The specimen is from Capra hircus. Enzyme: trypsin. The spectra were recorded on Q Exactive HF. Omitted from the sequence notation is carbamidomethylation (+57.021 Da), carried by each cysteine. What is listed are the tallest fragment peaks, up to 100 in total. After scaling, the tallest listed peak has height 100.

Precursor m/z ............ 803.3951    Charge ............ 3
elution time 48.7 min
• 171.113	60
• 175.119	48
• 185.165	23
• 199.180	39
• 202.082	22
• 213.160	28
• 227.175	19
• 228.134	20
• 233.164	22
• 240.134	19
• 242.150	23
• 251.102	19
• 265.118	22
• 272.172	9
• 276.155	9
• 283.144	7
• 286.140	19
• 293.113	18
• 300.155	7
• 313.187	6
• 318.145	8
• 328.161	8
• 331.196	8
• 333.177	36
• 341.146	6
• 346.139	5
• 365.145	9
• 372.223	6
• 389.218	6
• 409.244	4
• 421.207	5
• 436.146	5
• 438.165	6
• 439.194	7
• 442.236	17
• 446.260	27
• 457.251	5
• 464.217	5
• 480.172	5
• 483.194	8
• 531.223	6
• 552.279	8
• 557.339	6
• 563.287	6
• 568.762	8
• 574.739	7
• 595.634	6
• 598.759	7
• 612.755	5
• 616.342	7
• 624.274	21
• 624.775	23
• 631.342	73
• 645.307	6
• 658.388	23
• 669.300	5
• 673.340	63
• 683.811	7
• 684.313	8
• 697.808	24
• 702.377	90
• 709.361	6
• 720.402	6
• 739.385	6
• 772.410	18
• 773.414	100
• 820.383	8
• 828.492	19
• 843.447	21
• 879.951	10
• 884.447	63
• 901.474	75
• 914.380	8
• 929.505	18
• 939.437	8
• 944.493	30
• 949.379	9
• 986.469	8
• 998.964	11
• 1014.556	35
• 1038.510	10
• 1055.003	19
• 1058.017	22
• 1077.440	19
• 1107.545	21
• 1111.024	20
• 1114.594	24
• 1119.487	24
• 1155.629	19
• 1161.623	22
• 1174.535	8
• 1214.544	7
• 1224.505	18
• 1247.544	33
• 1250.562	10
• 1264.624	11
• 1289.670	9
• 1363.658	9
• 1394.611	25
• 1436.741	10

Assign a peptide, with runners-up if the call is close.
VAYSNDGHQFQFIQAAGQLGEK, probability 99%

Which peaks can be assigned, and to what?
171.113 b2, 202.082 int. SN, 242.150 int. IQ, 251.102 int. YS, 276.155 y2, 300.155 int. LGE, 313.187 int. IQA, 328.161 int. QAAG, 333.177 y3, 365.145 int. YSN, 389.218 int. QFI, 421.207 b4, 442.236 y9-H2O++, 446.260 y4, 480.172 int. YSND, 624.274 b11++, 624.775 b11++ 13C, 631.342 y6, 697.808 b12++, 702.377 y7, 773.414 y8, 879.951 y16++, 884.447 y9-NH3, 901.474 y9, 1014.556 y10, 1111.024 y20-NH3++, 1119.487 b10, 1161.623 y11, 1247.544 b11, 1394.611 b12, 1436.741 y13

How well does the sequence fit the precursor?
The computed m/z is 803.3925; the error is therefore +3.2 ppm.